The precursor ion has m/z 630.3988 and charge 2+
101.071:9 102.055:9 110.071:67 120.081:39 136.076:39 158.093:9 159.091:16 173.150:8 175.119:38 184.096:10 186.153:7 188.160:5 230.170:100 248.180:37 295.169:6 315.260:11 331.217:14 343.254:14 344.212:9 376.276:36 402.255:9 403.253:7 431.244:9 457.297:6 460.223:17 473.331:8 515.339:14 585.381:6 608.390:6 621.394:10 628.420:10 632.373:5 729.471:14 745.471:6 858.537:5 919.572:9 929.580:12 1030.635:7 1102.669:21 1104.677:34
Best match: (+229.16)-TAILTISGVR - secure
Mods: a TMT 6/10/11-plex tag on the N-terminus; Chemical formula: C53[13C]4H103N14[15N]O16; Error: +1.5 ppm; Bonds covered: 7 of 9; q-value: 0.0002; Source protein: Ig-like domain-containing protein (A0ABI0P604); Location: 88-97; Residues the ladder does not order: I6-S7, G8-V9
Fragment annotation:
- y(1)-NH3, 158.093
- y(1), 175.119
- tag ion, 230.170
- b(1), 331.217
- b(2), 402.255
- b(3), 515.339
- prec-H2O++, 621.394
- b(4), 628.420
- y(6), 632.373
- b(5), 729.471
- y(8), 858.537
- b(7), 929.580

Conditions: The sample was sourced from Bos taurus. Protease: trypsin. MS/MS acquired on Q Exactive.